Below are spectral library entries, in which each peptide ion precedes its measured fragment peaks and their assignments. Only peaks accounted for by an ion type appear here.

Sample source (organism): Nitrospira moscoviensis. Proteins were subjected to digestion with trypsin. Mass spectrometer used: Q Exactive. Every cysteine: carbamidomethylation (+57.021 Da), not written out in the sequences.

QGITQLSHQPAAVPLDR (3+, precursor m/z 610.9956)
158.092=6.4 [a(2)]|168.076=13.1 [b(2)-H2O]|169.060=5.5 [b(2)-NH3]|169.096=7.1 [internal PA]|175.118=41.9 [y(1)]
186.086=15.9 [b(2)]|215.138=8.1 [internal IT]|225.097=13.1 [internal SH]|230.112=14.4 [internal TQ]|240.132=10.4 [internal PAA]
250.643=9.1 [y(4)(2+)]|266.123=12.5 [internal HQ]|282.143=10.5 [b(3)-NH3]|299.170=11.2 [b(3)]|343.198=5.1 [internal ITQ]
353.154=11.0 [internal SHQ]|383.190=13.7 [b(4)-NH3]|403.227=5.1 [y(3)]|466.237=13.0 [internal QLSH]|474.762=9.4 [y(9)-H2O(2+)]
483.255=12.9 [y(4)-NH3]|488.252=14.9 [b(9)-H2O(2+)]|500.280=62.3 [y(4)]|510.264=6.0 [b(5)-H2O]|599.349=13.8 [y(5)]
623.345=5.1 [b(6)-H2O]|670.383=23.2 [y(6)]|710.379=9.3 [b(7)-H2O]|741.421=13.2 [y(7)]|766.906=5.5 [y(14)(2+)]
838.473=100.0 [y(8)]|847.438=6.2 [b(8)-H2O]|865.450=6.5 [b(8)]|949.511=8.4 [y(9)-NH3]|966.530=8.4 [y(9)]
976.480=13.8 [b(9)-NH3]
Est. probability: 99%

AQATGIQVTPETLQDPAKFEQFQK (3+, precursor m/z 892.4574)
200.102=100.0 [b(2)]|200.138=9.4 [internal AK]|212.102=14.0 [internal ATG-H2O]|227.101=13.1 [internal PE]|228.133=14.6 [internal QV]
230.112=6.5 [internal ATG]|242.149=10.3 [internal IQ]|258.144=10.6 [y(2)-NH3]|271.139=31.0 [b(3)]|275.170=7.7 [y(2)]
284.123=5.8 [internal DPA]|297.190=9.8 [internal PAK]|299.170=24.8 [internal GIQ]|301.149=6.3 [internal QAT]|310.138=12.5 [internal TPE-H2O]
311.170=8.1 [internal QVT-H2O]|328.148=21.8 [internal TPE]|329.181=10.2 [internal QVT]|343.196=8.8 [internal TLQ]|354.176=6.7 [b(4)-H2O]
372.186=5.7 [b(4)]|398.238=7.1 [internal GIQV]|400.215=13.3 [internal TGIQ]|411.194=10.8 [b(5)-H2O]|422.241=11.4 [y(3)]
426.232=11.3 [internal QVTP]|429.206=12.1 [b(5)]|524.275=10.7 [b(6)-H2O]|550.296=12.3 [y(4)]|561.800=6.8 [y(9)(2+)]
670.345=7.5 [b(7)]|679.335=8.6 [y(5)]|684.316=29.6 [internal PETLQD]|701.359=7.6 [internal PAKFEQ]|790.402=9.6 [y(13)(2+)]
826.407=19.4 [y(6)]|903.453=44.3 [y(15)(2+)]|953.976=23.9 [y(16)(2+)]|954.482=37.2 [y(16)(2+) M+1]|1003.513=10.0 [y(17)(2+)]
1059.026=14.5 [y(18)-NH3(2+)]|1122.587=77.0 [y(9)]|1237.614=15.4 [y(10)]|1348.651=12.2 [y(11)-NH3]|1365.675=7.0 [y(11)]
1788.873=7.0 [y(15)-NH3]|1805.901=28.6 [y(15)]|1906.940=8.3 [y(16)]
Est. probability: 99%

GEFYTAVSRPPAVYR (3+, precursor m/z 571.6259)
120.080=100.0 [immonium F]|136.075=55.5 [immonium Y]|159.075=27.2 [a(2)]|175.118=70.5 [y(1)]|187.071=31.4 [b(2)]
334.136=9.7 [b(3)]|341.191=8.5 [internal SRP]|473.262=12.6 [y(8)(2+)]|522.800=15.1 [y(9)(2+)]|549.309=8.2 [y(10)-H2O(2+)]
608.840=62.4 [y(11)(2+)]|681.370=7.0 [y(12)-H2O(2+)]|681.868=7.5 [y(12)-H2O(2+) M+1]|690.370=46.9 [y(12)(2+)]|702.390=27.7 [y(6)]
763.904=29.4 [y(13)(2+)]|928.495=11.5 [y(8)-NH3]
Est. probability: 99%

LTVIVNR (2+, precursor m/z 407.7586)
72.081=21.4 [immonium V]|86.097=100.0 [immonium L/I]|112.087=5.8 [immonium R-NH3]|158.092=3.5 [y(1)-NH3]|175.118=26.4 [y(1)]
187.144=7.5 [a(2)]|197.128=4.1 [b(2)-H2O]|215.138=3.9 [b(2)]|272.134=3.8 [y(2)-NH3]|388.229=6.2 [y(3)]
501.311=10.1 [y(4)]|600.380=8.2 [y(5)]
Est. probability: 95%

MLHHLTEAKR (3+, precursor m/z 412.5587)
86.097=41.9 [immonium L/I]|102.055=3.4 [immonium E]|104.053=66.6 [immonium M]|110.071=100.0 [immonium H]|112.087=4.5 [immonium R-NH3]
175.118=44.8 [y(1)]|187.628=12.9 [y(3)(2+)]|200.138=3.1 [internal AK]|217.136=48.4 [a(2)]|223.154=19.0 [internal LH-CO]
243.143=6.2 [y(4)-H2O(2+)]|245.131=5.2 [b(2)]|247.129=9.0 [internal HH-CO]|251.149=45.4 [internal LH]|275.123=23.8 [internal HH]
286.187=2.8 [y(2)-NH3]|302.672=7.7 [y(5)(2+)]|303.213=6.8 [y(2)]|331.183=2.8 [y(8)(3+)]|331.519=3.1 [y(8)(3+) M+1]
357.224=3.0 [y(3)-NH3]|374.249=22.7 [y(3)]|382.190=12.2 [b(3)]|388.206=9.1 [internal LHH]|418.740=14.9 [y(7)-H2O(2+)]
427.744=33.6 [y(7)(2+)]|487.269=7.3 [y(8)-H2O(2+)]|491.253=4.8 [a(4)]|496.272=20.0 [y(8)(2+)]|503.292=17.7 [y(4)]
519.248=4.7 [b(4)]|552.812=5.2 [y(9)(2+)]|587.314=2.9 [y(5)-NH3]|604.338=48.1 [y(5)]|699.409=6.1 [y(6)-H2O]
717.421=35.4 [y(6)]|854.478=30.9 [y(7)]
Est. probability: 99%